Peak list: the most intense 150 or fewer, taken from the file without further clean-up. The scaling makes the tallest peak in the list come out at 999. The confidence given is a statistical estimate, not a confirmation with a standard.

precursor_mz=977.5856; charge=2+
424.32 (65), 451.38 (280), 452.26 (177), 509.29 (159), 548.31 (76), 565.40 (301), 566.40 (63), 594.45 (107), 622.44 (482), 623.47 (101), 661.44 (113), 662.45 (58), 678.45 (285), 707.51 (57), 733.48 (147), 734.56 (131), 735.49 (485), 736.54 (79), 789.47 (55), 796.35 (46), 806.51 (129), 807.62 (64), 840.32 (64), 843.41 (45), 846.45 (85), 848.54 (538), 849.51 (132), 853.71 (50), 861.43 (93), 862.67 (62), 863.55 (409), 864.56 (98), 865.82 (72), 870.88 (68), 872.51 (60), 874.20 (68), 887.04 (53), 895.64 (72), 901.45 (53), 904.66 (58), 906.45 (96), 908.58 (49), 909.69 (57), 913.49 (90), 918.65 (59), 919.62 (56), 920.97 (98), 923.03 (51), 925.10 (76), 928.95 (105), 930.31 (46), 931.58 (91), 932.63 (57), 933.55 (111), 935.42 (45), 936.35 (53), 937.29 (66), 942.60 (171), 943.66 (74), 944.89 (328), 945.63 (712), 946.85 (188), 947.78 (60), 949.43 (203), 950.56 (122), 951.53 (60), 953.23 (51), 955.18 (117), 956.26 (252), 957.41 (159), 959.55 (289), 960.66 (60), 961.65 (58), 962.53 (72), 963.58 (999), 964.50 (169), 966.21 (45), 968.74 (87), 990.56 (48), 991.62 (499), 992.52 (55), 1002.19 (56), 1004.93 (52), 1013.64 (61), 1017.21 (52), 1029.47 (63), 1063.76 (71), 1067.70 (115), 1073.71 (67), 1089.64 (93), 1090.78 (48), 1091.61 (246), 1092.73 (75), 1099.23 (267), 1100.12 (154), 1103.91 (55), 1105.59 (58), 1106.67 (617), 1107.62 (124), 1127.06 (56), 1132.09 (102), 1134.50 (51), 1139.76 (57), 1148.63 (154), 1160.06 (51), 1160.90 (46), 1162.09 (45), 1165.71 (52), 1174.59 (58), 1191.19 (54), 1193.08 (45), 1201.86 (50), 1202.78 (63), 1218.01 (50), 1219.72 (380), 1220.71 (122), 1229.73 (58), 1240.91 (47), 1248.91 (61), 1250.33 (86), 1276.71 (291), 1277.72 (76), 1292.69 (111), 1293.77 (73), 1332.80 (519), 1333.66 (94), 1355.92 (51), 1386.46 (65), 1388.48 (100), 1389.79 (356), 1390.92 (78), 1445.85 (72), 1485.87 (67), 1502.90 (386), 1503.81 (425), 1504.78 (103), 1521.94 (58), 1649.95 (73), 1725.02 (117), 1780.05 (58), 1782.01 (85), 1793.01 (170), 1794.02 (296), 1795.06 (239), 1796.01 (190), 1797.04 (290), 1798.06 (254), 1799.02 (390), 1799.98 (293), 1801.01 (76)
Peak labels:
424.32	a1
451.38	y1
452.26	b1
509.29	b2
548.31	y2-NH3
565.40	y2
566.40	y2 isotope
594.45	a3
622.44	b3
623.47	b3 isotope
661.44	y3-NH3
662.45	y3-NH3 isotope
678.45	y3
707.51	a4
735.49	b4
736.54	b4 isotope
789.47	y4-NH3
806.51	y4
807.62	y4 isotope
846.45	y5-NH3
848.54	b5
849.51	b5 isotope
863.55	y5
864.56	y5 isotope
945.63	b6-H2O
963.58	b6
964.50	b6 isotope
968.74	parent-H2O++
991.62	y6
992.52	y6 isotope
1073.71	b7-H2O
1089.64	y7-NH3
1090.78	y7-NH3 isotope
1091.61	b7
1092.73	b7 isotope
1106.67	y7
1107.62	y7 isotope
1148.63	b8
1202.78	y8-NH3
1219.72	y8
1220.71	y8 isotope
1276.71	b9
1277.72	b9 isotope
1332.80	y9
1333.66	y9 isotope
1389.79	b10
1390.92	b10 isotope
1445.85	y10
1502.90	y11
1503.81	b11
1504.78	b11 isotope
Possible peptides:
* [+304.2071]-FGILLDQGQLNK[+304.2071] - secure
Precursor mass error: +1.1 ppm; Share of listed intensity explained: 54%; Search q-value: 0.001; Measured neutral mass: 1953.157 Da; Residues whose order the peaks leave open: none

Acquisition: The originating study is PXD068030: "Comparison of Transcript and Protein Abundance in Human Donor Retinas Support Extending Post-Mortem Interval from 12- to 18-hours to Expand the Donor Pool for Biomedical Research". The specimen is from Homo sapiens. Proteins were proteolysed with trypsin. Recorded with CID fragmentation (instrument: Orbitrap Eclipse). The fragment scans are low resolution (about ±0.5 m/z).